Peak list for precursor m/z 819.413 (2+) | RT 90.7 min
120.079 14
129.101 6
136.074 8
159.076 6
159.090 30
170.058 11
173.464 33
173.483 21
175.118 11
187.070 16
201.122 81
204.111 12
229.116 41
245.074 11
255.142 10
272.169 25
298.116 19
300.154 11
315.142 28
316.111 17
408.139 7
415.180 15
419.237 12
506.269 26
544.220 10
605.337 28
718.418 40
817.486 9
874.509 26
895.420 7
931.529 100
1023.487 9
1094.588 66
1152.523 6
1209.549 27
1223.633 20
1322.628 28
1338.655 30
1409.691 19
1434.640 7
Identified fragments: 175.118 is y1, 272.169 is y2, 419.237 is y3, 506.269 is y4, 605.337 is y5, 718.418 is y6, 817.486 is y7, 874.509 is y8, 931.529 is y9, 1094.588 is y10, 1223.633 is y11, 1338.655 is y12, 1409.691 is y13, 229.116 is b2, 300.154 is b3, 415.180 is b4, 544.220 is b5, 255.142 is y2-NH3, 201.122 is a2, 159.076 is internal AD-CO, 187.070 is internal AD, 245.074 is internal DE, 316.111 is internal ADE, 408.139 is internal DEY, 120.079 is imm F, 136.074 is imm Y
Candidates, best first:
1) DIADEYGGVIVSFPR - 0.99
Modified residues: none
Molecular formula: C74H112N18O24
Intensity explained: 73%
Bond coverage: 13 of 14
From protein: Vigilin (ROHU_033990, A0A498LCI4)
Residues: 751-765
Measured neutral mass: 1636.811 Da

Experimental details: The sample analysed here came from Labeo rohita. Experimental condition: material: intestine tissue; treatment: vehicle (PBS injection); time: 48 hours post infection. Enzyme used for proteolysis: trypsin. Mass spectrometer Orbitrap Fusion, fragmentation HCD.